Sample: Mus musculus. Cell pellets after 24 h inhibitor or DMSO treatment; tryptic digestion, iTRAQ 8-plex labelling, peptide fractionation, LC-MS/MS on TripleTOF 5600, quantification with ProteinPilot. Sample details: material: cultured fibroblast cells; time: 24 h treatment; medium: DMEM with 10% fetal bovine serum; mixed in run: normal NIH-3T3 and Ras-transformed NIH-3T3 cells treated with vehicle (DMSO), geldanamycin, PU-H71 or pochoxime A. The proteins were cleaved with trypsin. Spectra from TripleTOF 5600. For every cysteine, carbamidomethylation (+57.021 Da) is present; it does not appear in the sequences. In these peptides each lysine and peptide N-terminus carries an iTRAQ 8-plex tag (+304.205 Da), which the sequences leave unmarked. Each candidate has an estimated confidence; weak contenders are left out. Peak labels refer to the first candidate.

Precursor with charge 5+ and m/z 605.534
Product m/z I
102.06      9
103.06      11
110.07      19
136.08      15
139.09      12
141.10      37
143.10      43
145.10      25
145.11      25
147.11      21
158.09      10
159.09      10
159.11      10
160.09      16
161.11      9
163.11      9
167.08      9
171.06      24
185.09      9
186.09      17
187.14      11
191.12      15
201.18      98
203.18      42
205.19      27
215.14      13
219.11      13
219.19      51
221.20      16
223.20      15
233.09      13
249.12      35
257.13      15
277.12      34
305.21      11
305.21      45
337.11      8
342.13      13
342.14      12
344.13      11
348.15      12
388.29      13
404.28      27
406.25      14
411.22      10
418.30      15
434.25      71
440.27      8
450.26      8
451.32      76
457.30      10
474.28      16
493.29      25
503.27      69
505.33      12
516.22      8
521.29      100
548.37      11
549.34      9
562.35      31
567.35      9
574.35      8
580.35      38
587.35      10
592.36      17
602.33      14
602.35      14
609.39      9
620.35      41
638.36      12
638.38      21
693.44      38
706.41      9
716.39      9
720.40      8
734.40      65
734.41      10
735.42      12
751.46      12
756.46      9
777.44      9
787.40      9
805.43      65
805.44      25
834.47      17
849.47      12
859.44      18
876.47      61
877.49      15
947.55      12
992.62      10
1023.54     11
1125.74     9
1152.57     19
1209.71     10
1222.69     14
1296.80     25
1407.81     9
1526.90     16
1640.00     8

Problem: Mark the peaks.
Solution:
b2 521.29
y1 451.32
b1 434.25
b2-18 503.27
b4 734.40
b6 876.47
cleaved tag 305.21
b3 620.35
y3 693.44
y2 580.35
y2-18 562.35
a2 493.29
y6 1296.80
b5 805.44
b8 1152.57
b6-17 859.44
a3 592.36
y8 1526.90
b3-18 602.35
a1 406.25
AFE internal 348.15
b7 1023.54
imm E 102.06
y7-18 1407.81
y4 1125.74
b4-18 716.39
y9 1640.00

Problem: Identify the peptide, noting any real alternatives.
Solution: ESVNAAFEMTLTEGNKLEK, probability 0.99

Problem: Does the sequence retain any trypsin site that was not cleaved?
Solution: The enzyme failed to cut after K16, giving a count of 1.

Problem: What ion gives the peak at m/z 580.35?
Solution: The annotation at m/z 580.35 is y2, which stands for the last 2 residues (EK), charge 1+.

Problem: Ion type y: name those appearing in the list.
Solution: y1, y2, y3, y4, y6, y8 and y9.

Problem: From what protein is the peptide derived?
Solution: Enoyl-CoA hydratase, mitochondrial (Echs1, Q8BH95), residues 242 to 260.